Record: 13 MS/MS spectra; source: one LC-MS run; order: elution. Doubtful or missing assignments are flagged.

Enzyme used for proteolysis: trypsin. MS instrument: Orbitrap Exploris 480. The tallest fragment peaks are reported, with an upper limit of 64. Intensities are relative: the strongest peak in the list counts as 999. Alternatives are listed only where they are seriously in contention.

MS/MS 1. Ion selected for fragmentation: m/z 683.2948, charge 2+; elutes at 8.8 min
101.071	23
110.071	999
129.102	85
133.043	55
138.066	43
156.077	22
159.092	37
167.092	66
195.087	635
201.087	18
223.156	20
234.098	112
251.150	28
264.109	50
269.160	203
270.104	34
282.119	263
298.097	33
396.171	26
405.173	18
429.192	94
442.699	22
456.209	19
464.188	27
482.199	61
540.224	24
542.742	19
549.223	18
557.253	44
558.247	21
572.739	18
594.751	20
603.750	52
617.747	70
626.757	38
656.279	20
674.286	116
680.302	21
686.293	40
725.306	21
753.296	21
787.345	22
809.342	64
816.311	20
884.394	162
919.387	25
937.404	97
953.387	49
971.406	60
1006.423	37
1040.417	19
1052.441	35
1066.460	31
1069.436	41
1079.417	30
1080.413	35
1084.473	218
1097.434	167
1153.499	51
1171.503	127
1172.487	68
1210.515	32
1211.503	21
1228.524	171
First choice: HGSP[Oxidation]SPTEQC[Carbamidomethyl]HI
Chance of being right: 75%
Ions assigned:
101.071	23 immonium Q
110.071	999 immonium H
129.102	85 none
133.043	55 immonium C(cam)
138.066	43 none
156.077	22 none
159.092	37 none
167.092	66 a2
195.087	635 b2
201.087	18 int. SP[Oxidation]
223.156	20 none
234.098	112 none
251.150	28 y2-H2O
264.109	50 b3-H2O
269.160	203 y2
270.104	34 int. C[Carbamidomethyl]H-CO
282.119	263 b3
298.097	33 int. C[Carbamidomethyl]H
396.171	26 b8-H2O(2+)
405.173	18 b8(2+)
429.192	94 y3
442.699	22 y7(2+)
456.209	19 int. PTEQ
464.188	27 b5-H2O
482.199	61 b5
540.224	24 y4-NH3
542.742	19 y9(2+)
549.223	18 b10(2+)
557.253	44 y4
558.247	21 none
572.739	18 none
594.751	20 none
603.750	52 none
617.747	70 b11(2+)
626.757	38 none
656.279	20 none
674.286	116 p-H2O(2+)
680.302	21 b7
686.293	40 y5
725.306	21 none
753.296	21 int. PTEQC[Carbamidomethyl]H
787.345	22 y6
809.342	64 b8
816.311	20 none
884.394	162 y7
919.387	25 b9-H2O
937.404	97 b9
953.387	49 none
971.406	60 none
1006.423	37 none
1040.417	19 none
1052.441	35 none
1066.460	31 y9-H2O
1069.436	41 a10
1079.417	30 b10-H2O
1080.413	35 b10-NH3
1084.473	218 y9
1097.434	167 b10
1153.499	51 y10-H2O
1171.503	127 y10
1172.487	68 none
1210.515	32 y11-H2O
1211.503	21 y11-NH3
1228.524	171 y11

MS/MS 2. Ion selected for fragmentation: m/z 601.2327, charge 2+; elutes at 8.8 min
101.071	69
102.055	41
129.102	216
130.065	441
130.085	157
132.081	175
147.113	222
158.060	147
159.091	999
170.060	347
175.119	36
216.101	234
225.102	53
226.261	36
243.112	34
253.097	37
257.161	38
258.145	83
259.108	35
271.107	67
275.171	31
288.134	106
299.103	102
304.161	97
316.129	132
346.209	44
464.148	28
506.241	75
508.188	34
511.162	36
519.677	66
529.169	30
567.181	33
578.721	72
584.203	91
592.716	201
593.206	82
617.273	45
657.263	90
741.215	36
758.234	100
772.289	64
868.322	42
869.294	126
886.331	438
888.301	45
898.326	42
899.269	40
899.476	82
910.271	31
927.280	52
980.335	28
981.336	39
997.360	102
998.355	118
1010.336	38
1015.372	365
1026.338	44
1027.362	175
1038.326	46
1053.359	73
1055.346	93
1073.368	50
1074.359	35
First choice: WENDEC[Carbamidomethyl]AQK plus a sodium ion in place of a proton (+21.982 Da), site not determined
Chance of being right: 90%
Ions assigned:
101.071	69 immonium Q
102.055	41 immonium E
129.102	216 y1-H2O
130.065	441 none
130.085	157 y1-NH3
132.081	175 none
147.113	222 y1
158.060	147 none
159.091	999 immonium W
170.060	347 none
175.119	36 none
216.101	234 none
225.102	53 none
226.261	36 none
243.112	34 none
253.097	37 none
257.161	38 y2-H2O
258.145	83 y2-NH3
259.108	35 none
271.107	67 none
275.171	31 y2
288.134	106 a2
299.103	102 none
304.161	97 none
316.129	132 b2
346.209	44 y3
464.148	28 none
506.241	75 y4
508.188	34 y8(2+)
511.162	36 none
519.677	66 none
529.169	30 none
567.181	33 b4
578.721	72 none
584.203	91 none
592.716	201 p-NH3(2+)
593.206	82 none
617.273	45 y5-H2O
657.263	90 none
741.215	36 none
758.234	100 none
772.289	64 y6
868.322	42 y7-H2O
869.294	126 none
886.331	438 y7
888.301	45 none
898.326	42 none
899.269	40 none
899.476	82 none
910.271	31 b7-NH3
927.280	52 b7
980.335	28 none
981.336	39 none
997.360	102 y8-H2O
998.355	118 y8-NH3
1010.336	38 none
1015.372	365 y8
1026.338	44 none
1027.362	175 none
1038.326	46 b8-NH3
1053.359	73 none
1055.346	93 b8
1073.368	50 none
1074.359	35 none

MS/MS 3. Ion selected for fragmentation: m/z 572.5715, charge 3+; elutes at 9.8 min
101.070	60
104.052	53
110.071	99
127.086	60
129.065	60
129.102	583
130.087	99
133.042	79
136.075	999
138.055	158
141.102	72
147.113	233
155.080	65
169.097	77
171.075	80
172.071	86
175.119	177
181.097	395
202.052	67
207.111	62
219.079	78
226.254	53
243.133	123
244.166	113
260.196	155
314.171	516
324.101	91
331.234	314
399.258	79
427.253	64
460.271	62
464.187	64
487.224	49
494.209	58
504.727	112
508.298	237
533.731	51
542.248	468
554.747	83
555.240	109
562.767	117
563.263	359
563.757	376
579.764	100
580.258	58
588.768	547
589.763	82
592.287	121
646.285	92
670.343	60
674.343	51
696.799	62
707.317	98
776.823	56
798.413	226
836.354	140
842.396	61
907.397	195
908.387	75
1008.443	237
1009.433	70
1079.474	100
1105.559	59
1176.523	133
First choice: YC[Carbamidomethyl]TDPATAEDKC[Propionamide]DR
Chance of being right: 75%
Ions assigned:
101.070	60 none
104.052	53 none
110.071	99 none
127.086	60 none
129.065	60 none
129.102	583 none
130.087	99 none
133.042	79 immonium C(cam)
136.075	999 immonium Y
138.055	158 none
141.102	72 none
147.113	233 none
155.080	65 none
169.097	77 none
171.075	80 none
172.071	86 none
175.119	177 y1
181.097	395 none
202.052	67 none
207.111	62 none
219.079	78 none
226.254	53 none
243.133	123 none
244.166	113 none
260.196	155 none
314.171	516 none
324.101	91 b2
331.234	314 none
399.258	79 none
427.253	64 none
460.271	62 none
464.187	64 y3
487.224	49 none
494.209	58 none
504.727	112 y8(2+)
508.298	237 none
533.731	51 none
542.248	468 none
554.747	83 none
555.240	109 none
562.767	117 none
563.263	359 none
563.757	376 none
579.764	100 y10-H2O(2+)
580.258	58 y10-NH3(2+)
588.768	547 y10(2+)
589.763	82 none
592.287	121 y4
646.285	92 y11(2+)
670.343	60 none
674.343	51 none
696.799	62 y12(2+)
707.317	98 y5
776.823	56 y13(2+)
798.413	226 none
836.354	140 y6
842.396	61 none
907.397	195 y7
908.387	75 none
1008.443	237 y8
1009.433	70 none
1079.474	100 y9
1105.559	59 none
1176.523	133 y10

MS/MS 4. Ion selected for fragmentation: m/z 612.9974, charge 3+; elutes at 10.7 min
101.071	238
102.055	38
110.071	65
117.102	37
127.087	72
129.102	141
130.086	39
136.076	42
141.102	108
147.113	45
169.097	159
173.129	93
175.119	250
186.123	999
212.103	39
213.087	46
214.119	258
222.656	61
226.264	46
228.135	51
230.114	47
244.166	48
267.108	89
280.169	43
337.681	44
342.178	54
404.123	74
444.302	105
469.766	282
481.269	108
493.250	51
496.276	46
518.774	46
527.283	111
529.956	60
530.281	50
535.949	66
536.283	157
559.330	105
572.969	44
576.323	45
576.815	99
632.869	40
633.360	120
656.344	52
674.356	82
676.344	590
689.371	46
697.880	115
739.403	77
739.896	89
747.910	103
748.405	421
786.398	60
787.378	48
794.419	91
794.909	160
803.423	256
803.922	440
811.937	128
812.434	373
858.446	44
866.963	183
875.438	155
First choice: NVQTEIVNKHN[Deamidated]DLRR
Chance of being right: 50%
Alternative assignments: NVQTEIVN[Deamidated]KHNDLRR (confidence 40%)
The peaks do not settle the modification site.
Ions assigned (first sequence):
101.071	238 immonium Q
102.055	38 immonium E
110.071	65 immonium H
117.102	37 none
127.087	72 none
129.102	141 none
130.086	39 none
136.076	42 none
141.102	108 none
147.113	45 none
169.097	159 none
173.129	93 none
175.119	250 y1
186.123	999 a2
212.103	39 int. QT-H2O
213.087	46 none
214.119	258 b2
222.656	61 y3(2+)
226.264	46 none
228.135	51 int. VQ
230.114	47 int. QT
244.166	48 none
267.108	89 none
280.169	43 y4(2+)
337.681	44 y5(2+)
342.178	54 b3
404.123	74 none
444.302	105 y3
469.766	282 none
481.269	108 none
493.250	51 none
496.276	46 none
518.774	46 y8-NH3(2+)
527.283	111 y8(2+)
529.956	60 none
530.281	50 none
535.949	66 none
536.283	157 none
559.330	105 y4
572.969	44 none
576.323	45 none
576.815	99 y9(2+)
632.869	40 none
633.360	120 y10(2+)
656.344	52 y5-H2O
674.356	82 y5
676.344	590 none
689.371	46 y11-NH3(2+)
697.880	115 y11(2+)
739.403	77 y12-H2O(2+)
739.896	89 y12-NH3(2+)
747.910	103 none
748.405	421 y12(2+)
786.398	60 none
787.378	48 none
794.419	91 none
794.909	160 none
803.423	256 y13-H2O(2+)
803.922	440 y13-NH3(2+)
811.937	128 none
812.434	373 y13(2+)
858.446	44 none
866.963	183 none
875.438	155 none

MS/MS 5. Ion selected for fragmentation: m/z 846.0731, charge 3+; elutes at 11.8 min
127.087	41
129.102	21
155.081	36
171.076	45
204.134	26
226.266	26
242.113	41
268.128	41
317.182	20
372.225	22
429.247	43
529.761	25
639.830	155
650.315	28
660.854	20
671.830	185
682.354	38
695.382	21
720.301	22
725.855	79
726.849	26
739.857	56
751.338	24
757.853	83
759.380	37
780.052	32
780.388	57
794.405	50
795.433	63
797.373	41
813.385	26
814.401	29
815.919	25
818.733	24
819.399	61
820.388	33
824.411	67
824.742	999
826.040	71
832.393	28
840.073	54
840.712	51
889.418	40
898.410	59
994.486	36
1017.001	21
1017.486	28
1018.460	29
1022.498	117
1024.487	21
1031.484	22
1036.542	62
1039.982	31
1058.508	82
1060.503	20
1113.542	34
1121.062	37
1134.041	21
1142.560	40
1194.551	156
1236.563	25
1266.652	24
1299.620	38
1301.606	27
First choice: no peptide assigned

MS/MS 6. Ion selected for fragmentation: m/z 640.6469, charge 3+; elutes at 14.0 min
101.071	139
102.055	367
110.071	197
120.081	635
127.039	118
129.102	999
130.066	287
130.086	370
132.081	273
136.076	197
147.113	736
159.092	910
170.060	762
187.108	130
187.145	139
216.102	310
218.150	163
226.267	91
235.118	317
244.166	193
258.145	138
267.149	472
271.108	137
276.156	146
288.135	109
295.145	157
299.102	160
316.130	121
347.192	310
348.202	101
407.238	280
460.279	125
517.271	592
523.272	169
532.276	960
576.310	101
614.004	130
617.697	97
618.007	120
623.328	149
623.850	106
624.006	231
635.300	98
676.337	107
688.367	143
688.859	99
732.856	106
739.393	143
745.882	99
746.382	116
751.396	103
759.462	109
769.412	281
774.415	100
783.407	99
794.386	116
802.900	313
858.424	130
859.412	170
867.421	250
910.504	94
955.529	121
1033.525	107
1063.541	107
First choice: WENDEC[Carbamidomethyl]AQKK[Carboxymethyl]IIAEK
Chance of being right: 70%
Ions assigned:
101.071	139 immonium Q
102.055	367 immonium E
110.071	197 none
120.081	635 none
127.039	118 none
129.102	999 y1-H2O
130.066	287 y2-NH3(2+)
130.086	370 y1-NH3
132.081	273 none
136.076	197 none
147.113	736 y1
159.092	910 immonium W
170.060	762 none
187.108	130 none
187.145	139 none
216.102	310 none
218.150	163 none
226.267	91 none
235.118	317 none
244.166	193 none
258.145	138 y2-H2O
267.149	472 none
271.108	137 none
276.156	146 y2
288.135	109 a2
295.145	157 none
299.102	160 none
316.130	121 b2
347.192	310 y3
348.202	101 none
407.238	280 none
460.279	125 y4
517.271	592 none
523.272	169 none
532.276	960 none
576.310	101 none
614.004	130 none
617.697	97 none
618.007	120 none
623.328	149 none
623.850	106 y10(2+)
624.006	231 none
635.300	98 none
676.337	107 none
688.367	143 y11(2+)
688.859	99 none
732.856	106 none
739.393	143 none
745.882	99 y12(2+)
746.382	116 y12(2+) iso1
751.396	103 none
759.462	109 y6
769.412	281 none
774.415	100 none
783.407	99 none
794.386	116 y13-NH3(2+)
802.900	313 y13(2+)
858.424	130 y14-H2O(2+)
859.412	170 none
867.421	250 y14(2+)
910.504	94 none
955.529	121 none
1033.525	107 none
1063.541	107 none

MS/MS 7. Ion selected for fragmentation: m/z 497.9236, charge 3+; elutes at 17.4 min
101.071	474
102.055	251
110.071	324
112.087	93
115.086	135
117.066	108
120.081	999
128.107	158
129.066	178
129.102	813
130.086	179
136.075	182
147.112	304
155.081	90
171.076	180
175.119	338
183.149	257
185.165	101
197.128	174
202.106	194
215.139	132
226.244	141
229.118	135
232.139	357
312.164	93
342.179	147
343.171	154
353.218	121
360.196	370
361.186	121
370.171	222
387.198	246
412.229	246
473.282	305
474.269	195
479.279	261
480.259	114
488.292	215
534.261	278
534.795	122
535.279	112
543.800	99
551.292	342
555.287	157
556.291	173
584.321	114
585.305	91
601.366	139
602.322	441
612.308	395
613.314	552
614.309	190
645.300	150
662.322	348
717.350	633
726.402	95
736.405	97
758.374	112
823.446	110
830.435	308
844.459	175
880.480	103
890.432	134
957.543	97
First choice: KGSNFQLDQ[Deamidated]LQGR
Chance of being right: 85%
Alternative assignments: KGSNFQLDQLQ[Deamidated]GR (confidence 10%)
The peaks do not settle the modification site.
Chemical formula: C63H102N20O22 | Share of listed intensity explained: 41% | Bond coverage: 9 of 12
Ions assigned (first sequence):
101.071	474 immonium Q
102.055	251 none
110.071	324 none
112.087	93 immonium R-NH3
115.086	135 none
117.066	108 none
120.081	999 immonium F
128.107	158 none
129.066	178 none
129.102	813 none
130.086	179 none
136.075	182 none
147.112	304 none
155.081	90 none
171.076	180 none
175.119	338 y1
183.149	257 none
185.165	101 none
197.128	174 none
202.106	194 none
215.139	132 none
226.244	141 none
229.118	135 none
232.139	357 y2
312.164	93 none
342.179	147 none
343.171	154 y3-NH3
353.218	121 none
360.196	370 y3
361.186	121 none
370.171	222 b4-NH3
387.198	246 b4
412.229	246 none
473.282	305 y4
474.269	195 none
479.279	261 none
480.259	114 none
488.292	215 none
534.261	278 b5
534.795	122 none
535.279	112 none
543.800	99 none
551.292	342 none
555.287	157 none
556.291	173 none
584.321	114 none
585.305	91 none
601.366	139 none
602.322	441 y5
612.308	395 none
613.314	552 none
614.309	190 none
645.300	150 b6-NH3
662.322	348 b6
717.350	633 y6
726.402	95 none
736.405	97 none
758.374	112 b7-NH3
823.446	110 none
830.435	308 y7
844.459	175 none
880.480	103 none
890.432	134 b8
957.543	97 none

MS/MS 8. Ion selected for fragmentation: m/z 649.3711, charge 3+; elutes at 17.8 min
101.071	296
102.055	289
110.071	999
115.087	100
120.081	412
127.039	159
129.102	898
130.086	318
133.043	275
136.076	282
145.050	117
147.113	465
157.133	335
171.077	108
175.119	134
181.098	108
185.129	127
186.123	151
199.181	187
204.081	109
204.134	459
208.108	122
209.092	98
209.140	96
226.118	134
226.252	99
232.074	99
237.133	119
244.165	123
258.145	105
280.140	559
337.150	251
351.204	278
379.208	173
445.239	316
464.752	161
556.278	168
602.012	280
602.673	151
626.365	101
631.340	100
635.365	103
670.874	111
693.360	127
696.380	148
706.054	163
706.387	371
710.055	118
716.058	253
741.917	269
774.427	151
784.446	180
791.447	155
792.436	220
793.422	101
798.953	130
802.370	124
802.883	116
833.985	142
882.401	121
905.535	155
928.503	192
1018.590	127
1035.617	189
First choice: AAHVK[Carboxymethyl]QVLLHQQALFGK
Chance of being right: 70%
Ions assigned:
101.071	296 immonium Q
102.055	289 none
110.071	999 immonium H
115.087	100 a2
120.081	412 immonium F
127.039	159 none
129.102	898 y1-H2O
130.086	318 y1-NH3
133.043	275 none
136.076	282 none
145.050	117 none
147.113	465 y1
157.133	335 int. AL-CO
171.077	108 none
175.119	134 none
181.098	108 none
185.129	127 int. AL
186.123	151 y2-H2O
199.181	187 none
204.081	109 none
204.134	459 y2
208.108	122 none
209.092	98 none
209.140	96 int. HV-CO
226.118	134 none
226.252	99 none
232.074	99 none
237.133	119 int. HV
244.165	123 none
258.145	105 none
280.140	559 b3
337.150	251 none
351.204	278 y3
379.208	173 b4
445.239	316 none
464.752	161 y8(2+)
556.278	168 none
602.012	280 y15(3+)
602.673	151 none
626.365	101 none
631.340	100 none
635.365	103 none
670.874	111 none
693.360	127 b6
696.380	148 none
706.054	163 none
706.387	371 b12(2+)
710.055	118 none
716.058	253 none
741.917	269 b13(2+)
774.427	151 b7-H2O
784.446	180 y13(2+)
791.447	155 y7
792.436	220 b7
793.422	101 none
798.953	130 none
802.370	124 none
802.883	116 none
833.985	142 y14(2+)
882.401	121 none
905.535	155 b8
928.503	192 y8
1018.590	127 b9
1035.617	189 none

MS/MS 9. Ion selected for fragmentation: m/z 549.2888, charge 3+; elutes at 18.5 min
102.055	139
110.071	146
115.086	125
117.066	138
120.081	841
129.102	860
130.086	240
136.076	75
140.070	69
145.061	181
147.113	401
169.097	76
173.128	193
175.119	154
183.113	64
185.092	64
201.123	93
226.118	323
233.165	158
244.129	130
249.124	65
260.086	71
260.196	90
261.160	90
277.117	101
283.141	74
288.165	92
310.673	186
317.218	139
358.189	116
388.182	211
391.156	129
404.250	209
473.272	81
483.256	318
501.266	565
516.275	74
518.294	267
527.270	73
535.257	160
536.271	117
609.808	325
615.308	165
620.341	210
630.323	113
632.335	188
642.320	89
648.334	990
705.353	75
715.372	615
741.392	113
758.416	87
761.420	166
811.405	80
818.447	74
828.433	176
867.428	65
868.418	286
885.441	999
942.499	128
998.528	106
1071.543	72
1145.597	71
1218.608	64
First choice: SGDKIFIGN[Ammonia-loss]VNNSGLK
Chance of being right: 60%
Alternative assignments: SGDKIFIGNVN[Ammonia-loss]NSGLK (confidence 10%)
The peaks do not settle the modification site.
Ions assigned (first sequence):
102.055	139 none
110.071	146 none
115.086	125 none
117.066	138 a2
120.081	841 immonium F
129.102	860 y1-H2O
130.086	240 y1-NH3
136.076	75 none
140.070	69 none
145.061	181 b2
147.113	401 y1
169.097	76 none
173.128	193 none
175.119	154 none
183.113	64 none
185.092	64 none
201.123	93 none
226.118	323 none
233.165	158 int. IF-CO
244.129	130 int. DK
249.124	65 none
260.086	71 b3
260.196	90 y2
261.160	90 int. IF
277.117	101 none
283.141	74 none
288.165	92 none
310.673	186 none
317.218	139 y3
358.189	116 none
388.182	211 b4
391.156	129 none
404.250	209 y4
473.272	81 a5
483.256	318 b5-H2O
501.266	565 b5
516.275	74 none
518.294	267 y5
527.270	73 none
535.257	160 none
536.271	117 none
609.808	325 none
615.308	165 y6-NH3
620.341	210 a6
630.323	113 b6-H2O
632.335	188 y6
642.320	89 none
648.334	990 b6
705.353	75 none
715.372	615 none
741.392	113 none
758.416	87 none
761.420	166 b7
811.405	80 none
818.447	74 b8
828.433	176 none
867.428	65 y9-H2O
868.418	286 y9-NH3
885.441	999 y9
942.499	128 none
998.528	106 y10
1071.543	72 none
1145.597	71 y11
1218.608	64 none

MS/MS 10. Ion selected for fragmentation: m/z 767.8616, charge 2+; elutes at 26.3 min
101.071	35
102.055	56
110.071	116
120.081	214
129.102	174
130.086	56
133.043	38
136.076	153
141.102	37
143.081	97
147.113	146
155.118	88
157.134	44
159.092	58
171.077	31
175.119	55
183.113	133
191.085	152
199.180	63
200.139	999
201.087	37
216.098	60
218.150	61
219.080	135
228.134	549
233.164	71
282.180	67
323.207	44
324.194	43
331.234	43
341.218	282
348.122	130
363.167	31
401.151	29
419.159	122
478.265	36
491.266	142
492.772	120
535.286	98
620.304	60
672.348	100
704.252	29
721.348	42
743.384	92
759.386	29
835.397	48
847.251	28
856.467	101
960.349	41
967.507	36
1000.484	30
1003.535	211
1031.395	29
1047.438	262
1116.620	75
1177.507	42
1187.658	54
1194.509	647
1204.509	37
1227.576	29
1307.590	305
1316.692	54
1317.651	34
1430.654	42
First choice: NLLFN[Ammonia-loss]DNTEC[Carbamidomethyl]LAK
Chance of being right: 70%
Ions assigned:
101.071	35 none
102.055	56 immonium E
110.071	116 none
120.081	214 immonium F
129.102	174 y1-H2O
130.086	56 y1-NH3
133.043	38 immonium C(cam)
136.076	153 none
141.102	37 none
143.081	97 none
147.113	146 y1
155.118	88 none
157.134	44 none
159.092	58 none
171.077	31 none
175.119	55 none
183.113	133 none
191.085	152 none
199.180	63 none
200.139	999 a2
201.087	37 none
216.098	60 int. NT
218.150	61 y2
219.080	135 none
228.134	549 b2
233.164	71 none
282.180	67 none
323.207	44 b3-H2O
324.194	43 b3-NH3
331.234	43 y3
341.218	282 b3
348.122	130 none
363.167	31 none
401.151	29 none
419.159	122 none
478.265	36 none
491.266	142 y4
492.772	120 none
535.286	98 none
620.304	60 y5
672.348	100 none
704.252	29 none
721.348	42 y6
743.384	92 none
759.386	29 none
835.397	48 y7
847.251	28 none
856.467	101 none
960.349	41 none
967.507	36 none
1000.484	30 none
1003.535	211 none
1031.395	29 none
1047.438	262 y9
1116.620	75 none
1177.507	42 none
1187.658	54 none
1194.509	647 y10
1204.509	37 none
1227.576	29 none
1307.590	305 y11
1316.692	54 none
1317.651	34 none
1430.654	42 none

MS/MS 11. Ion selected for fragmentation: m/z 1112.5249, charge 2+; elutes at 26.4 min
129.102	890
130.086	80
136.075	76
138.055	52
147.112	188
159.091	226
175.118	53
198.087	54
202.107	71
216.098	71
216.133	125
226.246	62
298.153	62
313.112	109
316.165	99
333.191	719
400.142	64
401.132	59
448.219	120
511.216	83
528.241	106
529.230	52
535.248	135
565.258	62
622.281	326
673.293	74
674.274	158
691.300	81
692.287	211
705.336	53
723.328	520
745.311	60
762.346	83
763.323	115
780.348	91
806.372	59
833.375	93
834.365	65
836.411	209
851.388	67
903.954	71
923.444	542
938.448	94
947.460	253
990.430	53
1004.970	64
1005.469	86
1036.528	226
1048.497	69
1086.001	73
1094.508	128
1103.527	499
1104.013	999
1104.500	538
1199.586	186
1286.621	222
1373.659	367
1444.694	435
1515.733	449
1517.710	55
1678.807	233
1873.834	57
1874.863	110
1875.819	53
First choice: QSN[Deamidated]SKYAASSYLSLTSSDWK
Chance of being right: 99%
Chemical formula: C97H146N24O36 | Share of listed intensity explained: 84% | Bond coverage: 19 of 19
Ions assigned:
129.102	890 y1-H2O
130.086	80 y1-NH3
136.075	76 immonium Y
138.055	52 none
147.112	188 y1
159.091	226 immonium W
175.118	53 none
198.087	54 b2-H2O
202.107	71 none
216.098	71 b2
216.133	125 int. SK
226.246	62 none
298.153	62 none
313.112	109 b3-H2O
316.165	99 y2-NH3
333.191	719 y2
400.142	64 b4-H2O
401.132	59 b4-NH3
448.219	120 y3
511.216	83 none
528.241	106 b5-H2O
529.230	52 b5-NH3
535.248	135 y4
565.258	62 none
622.281	326 y5
673.293	74 none
674.274	158 none
691.300	81 b6-H2O
692.287	211 b6-NH3
705.336	53 none
723.328	520 y6
745.311	60 none
762.346	83 b7-H2O
763.323	115 b7-NH3
780.348	91 b7
806.372	59 none
833.375	93 b8-H2O
834.365	65 b8-NH3
836.411	209 y7
851.388	67 b8
903.954	71 y16(2+)
923.444	542 y8
938.448	94 y17-H2O(2+)
947.460	253 y17(2+)
990.430	53 none
1004.970	64 y18(2+)
1005.469	86 y18(2+) iso1
1036.528	226 y9
1048.497	69 y19(2+)
1086.001	73 none
1094.508	128 none
1103.527	499 p-H2O(2+)
1104.013	999 p-NH3(2+)
1104.500	538 none
1199.586	186 y10
1286.621	222 y11
1373.659	367 y12
1444.694	435 y13
1515.733	449 y14
1517.710	55 none
1678.807	233 y15
1873.834	57 b18-H2O
1874.863	110 none
1875.819	53 none

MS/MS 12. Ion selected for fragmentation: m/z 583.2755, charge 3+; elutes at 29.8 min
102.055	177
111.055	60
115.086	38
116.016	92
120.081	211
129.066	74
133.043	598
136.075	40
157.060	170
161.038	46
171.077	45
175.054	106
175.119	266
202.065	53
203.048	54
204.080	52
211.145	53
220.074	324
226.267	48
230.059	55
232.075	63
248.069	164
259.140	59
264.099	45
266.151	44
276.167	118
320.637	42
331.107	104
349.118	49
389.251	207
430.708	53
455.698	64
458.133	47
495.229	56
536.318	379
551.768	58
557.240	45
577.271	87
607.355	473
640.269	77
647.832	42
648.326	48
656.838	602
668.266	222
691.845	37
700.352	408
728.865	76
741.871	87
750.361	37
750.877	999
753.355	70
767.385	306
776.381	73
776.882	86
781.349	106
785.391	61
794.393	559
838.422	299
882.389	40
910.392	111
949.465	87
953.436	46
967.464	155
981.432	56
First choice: C[Carbamidomethyl]STSPLLEAC[Carbamidomethyl]AFLTR plus a sodium ion in place of a proton (+21.982 Da), site not determined
Chance of being right: 90%
Ions assigned:
102.055	177 none
111.055	60 none
115.086	38 none
116.016	92 none
120.081	211 immonium F
129.066	74 none
133.043	598 a1
136.075	40 none
157.060	170 none
161.038	46 none
171.077	45 none
175.054	106 none
175.119	266 y1
202.065	53 none
203.048	54 none
204.080	52 int. AC[Carbamidomethyl]-CO
211.145	53 int. PL
220.074	324 a2
226.267	48 none
230.059	55 b2-H2O
232.075	63 int. AC[Carbamidomethyl]
248.069	164 b2
259.140	59 y2-NH3
264.099	45 none
266.151	44 none
276.167	118 y2
320.637	42 none
331.107	104 b3-H2O
349.118	49 b3
389.251	207 y3
430.708	53 none
455.698	64 none
458.133	47 none
495.229	56 y8(2+)
536.318	379 y4
551.768	58 y9(2+)
557.240	45 none
577.271	87 p-H2O(3+)
607.355	473 y5
640.269	77 none
647.832	42 y11-H2O(2+)
648.326	48 y11-NH3(2+)
656.838	602 y11(2+)
668.266	222 none
691.845	37 y12-NH3(2+)
700.352	408 y12(2+)
728.865	76 none
741.871	87 y13-H2O(2+)
750.361	37 y6-NH3
750.877	999 y13(2+)
753.355	70 none
767.385	306 y6
776.381	73 none
776.882	86 none
781.349	106 none
785.391	61 y14-H2O(2+)
794.393	559 y14(2+)
838.422	299 y7
882.389	40 none
910.392	111 b8
949.465	87 none
953.436	46 a9
967.464	155 none
981.432	56 b9

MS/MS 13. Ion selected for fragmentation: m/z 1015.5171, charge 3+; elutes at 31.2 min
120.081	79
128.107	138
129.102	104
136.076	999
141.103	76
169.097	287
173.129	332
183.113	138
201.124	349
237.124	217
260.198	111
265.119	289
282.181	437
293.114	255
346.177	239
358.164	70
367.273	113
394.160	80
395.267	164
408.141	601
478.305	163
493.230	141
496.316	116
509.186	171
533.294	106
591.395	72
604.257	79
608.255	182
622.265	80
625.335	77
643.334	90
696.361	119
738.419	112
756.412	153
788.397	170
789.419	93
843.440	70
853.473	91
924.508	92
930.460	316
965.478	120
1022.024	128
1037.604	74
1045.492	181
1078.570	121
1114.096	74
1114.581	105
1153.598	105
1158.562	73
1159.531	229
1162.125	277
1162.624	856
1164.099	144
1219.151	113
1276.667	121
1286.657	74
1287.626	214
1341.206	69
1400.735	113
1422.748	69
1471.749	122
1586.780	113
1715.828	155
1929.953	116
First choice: VTYEDLPAIITIEDAIKNN[Deamidated]SFYGSELK
Chance of being right: 95%
Chemical formula: C138H214N30O47 | Share of listed intensity explained: 76% | Bond coverage: 19 of 26
Ions assigned:
120.081	79 immonium F
128.107	138 none
129.102	104 y1-H2O
136.076	999 immonium Y
141.103	76 int. PA-CO
169.097	287 int. PA
173.129	332 a2
183.113	138 b2-H2O
201.124	349 b2
237.124	217 int. TY-CO
260.198	111 y2
265.119	289 int. TY
282.181	437 int. LPA
293.114	255 int. YE
346.177	239 b3-H2O
358.164	70 int. EDL
367.273	113 none
394.160	80 int. TYE
395.267	164 int. LPAI
408.141	601 int. YED
478.305	163 none
493.230	141 b4
496.316	116 int. PAIIT
509.186	171 none
533.294	106 y5
591.395	72 none
604.257	79 none
608.255	182 b5
622.265	80 none
625.335	77 none
643.334	90 none
696.361	119 y6
738.419	112 none
756.412	153 none
788.397	170 none
789.419	93 none
843.440	70 y7
853.473	91 none
924.508	92 none
930.460	316 y8
965.478	120 y17(2+)
1022.024	128 y18(2+)
1037.604	74 none
1045.492	181 y9
1078.570	121 y19(2+)
1114.096	74 y20(2+)
1114.581	105 none
1153.598	105 y21-H2O(2+)
1158.562	73 none
1159.531	229 y10
1162.125	277 none
1162.624	856 y21(2+)
1164.099	144 none
1219.151	113 y22(2+)
1276.667	121 y23(2+)
1286.657	74 none
1287.626	214 y11
1341.206	69 none
1400.735	113 none
1422.748	69 none
1471.749	122 y13
1586.780	113 y14
1715.828	155 y15
1929.953	116 y17